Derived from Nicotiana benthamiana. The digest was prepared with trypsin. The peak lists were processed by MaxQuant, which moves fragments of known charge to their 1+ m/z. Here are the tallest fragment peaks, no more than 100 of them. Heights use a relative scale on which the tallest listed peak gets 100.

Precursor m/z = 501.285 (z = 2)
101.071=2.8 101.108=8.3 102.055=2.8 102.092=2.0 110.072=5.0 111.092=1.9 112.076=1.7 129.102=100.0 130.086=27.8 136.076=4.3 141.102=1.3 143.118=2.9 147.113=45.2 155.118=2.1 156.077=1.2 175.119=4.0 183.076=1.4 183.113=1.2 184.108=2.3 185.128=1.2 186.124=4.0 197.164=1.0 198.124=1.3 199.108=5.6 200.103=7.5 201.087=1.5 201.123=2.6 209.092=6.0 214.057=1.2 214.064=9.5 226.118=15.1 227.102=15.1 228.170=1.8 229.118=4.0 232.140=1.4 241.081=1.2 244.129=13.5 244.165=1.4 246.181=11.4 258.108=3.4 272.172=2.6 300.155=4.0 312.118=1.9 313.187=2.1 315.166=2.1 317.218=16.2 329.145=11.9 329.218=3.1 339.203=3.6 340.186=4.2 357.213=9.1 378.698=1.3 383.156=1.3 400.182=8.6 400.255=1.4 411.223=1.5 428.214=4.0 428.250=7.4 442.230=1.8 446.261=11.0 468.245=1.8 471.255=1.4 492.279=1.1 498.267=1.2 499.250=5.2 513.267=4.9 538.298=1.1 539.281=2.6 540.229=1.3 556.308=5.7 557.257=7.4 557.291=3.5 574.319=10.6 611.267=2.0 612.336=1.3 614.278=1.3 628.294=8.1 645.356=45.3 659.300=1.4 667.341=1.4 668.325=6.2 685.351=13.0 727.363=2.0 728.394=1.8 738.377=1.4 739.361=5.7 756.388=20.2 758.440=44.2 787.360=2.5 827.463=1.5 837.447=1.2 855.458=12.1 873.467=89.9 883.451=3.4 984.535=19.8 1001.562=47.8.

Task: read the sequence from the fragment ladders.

The precursor ion at m/z 501.285 carries charge 2+, so its neutral mass is 1000.555 Da.

Here is the y series, read from the C-terminus and starting from water plus a proton (19.018):
y1 147.113: +128.095 = K
y2 246.181: +99.068 = V
y3 317.218: +71.037 = A
y4 446.261: +129.043 = E
y5 574.319: +128.058 = Q
y6 645.356: +71.037 = A
y7 758.440: +113.084 = L/I
y8 873.467: +115.027 = D
Going from the last y ion to the whole peptide (MH+): 128.10 = K

The b-ion series, read from the N-terminus, with a start of 1.007 (one proton):
b2 244.129: +243.122 = a gap that fits D + K, or R + S (order open)
b3 357.213: +113.084 = L/I
b4 428.250: +71.037 = A
b5 556.308: +128.058 = Q
b6 685.351: +129.043 = E
b7 756.388: +71.037 = A
b8 855.458: +99.070 = V
What is left from the last b ion to MH+ less water: 128.09 = K

The peptide in the match is KDIAQEAVK, at 1000.555 Da by calculation. These steps cannot tell L from I.

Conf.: 99%
Assigned peaks: 129.102 is y1-H2O, 873.467 is y8, 1001.562 is precursor, 645.356 is y6, 147.113 is y1, 758.440 is y7, 130.086 is y1-NH3, 756.388 is b7, 317.218 is y3, 226.118 is b2-H2O, 227.102 is b2-NH3, 244.129 is b2, 685.351 is b6, 855.458 is b8, 329.145 is int AQE, 246.181 is y2, 446.261 is y4, 574.319 is y5, 357.213 is b3, 400.182 is int AQEA, 101.108 is a1, 200.103 is int AQ, 428.250 is b4, 668.325 is b6-NH3, 556.308 is b5, 739.361 is b7-NH3, 340.186 is b3-NH3, 229.118 is int DI, 428.214 is int DIAQ, 300.155 is int DIA, 339.203 is b3-H2O, 557.291 is y5-NH3, 258.108 is int QE, 329.218 is a3, 102.055 is imm. E, 101.071 is imm. Q, 539.281 is b5-NH3, 201.123 is int DI-CO, 313.187 is int IAQ, 228.170 is y2-H2O, 442.230 is int IAQE, 728.394 is a7, 411.223 is b4-NH3, 201.087 is int EA, 827.463 is a8, 400.255 is a4, 738.377 is b7-H2O, 667.341 is b6-H2O, 183.076 is int EA-H2O, 378.698 is b7++, 185.128 is int IA, 837.447 is b8-H2O, 538.298 is b5-H2O, 492.279 is precursor-H2O++